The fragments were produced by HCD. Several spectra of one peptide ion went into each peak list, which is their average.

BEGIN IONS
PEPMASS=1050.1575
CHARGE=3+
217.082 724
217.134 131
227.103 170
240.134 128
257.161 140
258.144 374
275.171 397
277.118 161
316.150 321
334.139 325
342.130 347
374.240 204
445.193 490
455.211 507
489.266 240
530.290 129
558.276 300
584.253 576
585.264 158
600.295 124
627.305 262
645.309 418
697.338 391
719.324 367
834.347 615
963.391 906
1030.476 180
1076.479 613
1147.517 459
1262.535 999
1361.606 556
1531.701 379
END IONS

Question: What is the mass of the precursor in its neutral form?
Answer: 3147.451 Da, from (m/z − 1.00728) × 3.

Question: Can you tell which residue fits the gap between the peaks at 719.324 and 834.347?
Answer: Between the peaks lies a gap of 115.023, matching aspartate (D), for which the residue mass is 115.027.

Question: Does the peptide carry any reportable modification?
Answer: No.

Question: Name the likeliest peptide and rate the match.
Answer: SEVELSPEDLEIFEGLVDALEDDDDVQK (almost certain, 99%)

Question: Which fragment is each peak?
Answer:
b2 217.08
int PE 227.10
y2-H2O 257.16
y2-NH3 258.14
y2 275.17
int FE 277.12
b3 316.15
int FEG 334.14
int PED 342.13
y3 374.24
b4 445.19
int PEDL 455.21
y4 489.27
a5 530.29
b5 558.28
int PEDLE 584.25
int PEDLE iso1 585.26
b6 645.31
int PEDLEI 697.34
y6 719.32
y7 834.35
y8 963.39
y9 1076.48
y10 1147.52
y11 1262.54
y12 1361.61
y14 1531.70

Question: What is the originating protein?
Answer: Probable transcriptional regulatory protein YeeN (yeeN, P0A8A2), residues 203 to 230.

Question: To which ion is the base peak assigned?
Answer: The annotation at m/z 1262.535 is y11, which stands for the last 11 residues (DALEDDDDVQK), charge 1+.

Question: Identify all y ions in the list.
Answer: y2, y3, y4, y6, y7, y8, y9, y10, y11, y12 and y14.